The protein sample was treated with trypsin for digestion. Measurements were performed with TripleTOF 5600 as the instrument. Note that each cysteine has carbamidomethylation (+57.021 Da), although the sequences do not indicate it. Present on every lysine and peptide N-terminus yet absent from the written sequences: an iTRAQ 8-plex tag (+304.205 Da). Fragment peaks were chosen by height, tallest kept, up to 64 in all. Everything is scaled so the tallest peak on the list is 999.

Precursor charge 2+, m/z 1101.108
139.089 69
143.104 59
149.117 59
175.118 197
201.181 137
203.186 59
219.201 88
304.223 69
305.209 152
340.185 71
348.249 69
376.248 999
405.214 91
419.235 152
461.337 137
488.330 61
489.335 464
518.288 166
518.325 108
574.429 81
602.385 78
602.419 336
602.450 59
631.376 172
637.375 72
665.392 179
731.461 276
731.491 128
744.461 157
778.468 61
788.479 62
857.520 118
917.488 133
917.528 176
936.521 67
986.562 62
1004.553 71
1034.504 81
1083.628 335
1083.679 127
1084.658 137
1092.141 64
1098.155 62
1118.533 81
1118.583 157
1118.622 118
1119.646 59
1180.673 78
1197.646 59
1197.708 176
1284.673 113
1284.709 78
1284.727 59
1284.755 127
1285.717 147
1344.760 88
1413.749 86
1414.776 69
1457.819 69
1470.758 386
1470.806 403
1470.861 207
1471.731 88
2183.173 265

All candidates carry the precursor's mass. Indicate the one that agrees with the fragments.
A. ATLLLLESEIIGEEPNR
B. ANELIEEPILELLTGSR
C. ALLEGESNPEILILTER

C, sequence ALLEGESNPEILILTER.

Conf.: almost certain, 99%
Identified fragments: 376.25 is b_1, 489.34 is b_2, 1470.76 is y_13, 602.42 is b_3, 1083.63 is y_9, 731.46 is b_4, 175.12 is y_1, 1197.71 is y_10, 917.53 is b_6, 631.38 is y_5, 518.29 is y_4, 744.46 is y_6, 1118.58 is b_8, 305.21 is whole tag, 461.34 is a_2, 405.21 is y_3, 1413.75 is y_12, 574.43 is a_3, 1180.67 is y_10-NH3, 1284.71 is y_11, 340.19 is internal PEI, 1004.55 is b_7, 348.25 is a_1, 986.56 is b_7-H2O, 788.48 is b_5, 1197.65 is b_9-H2O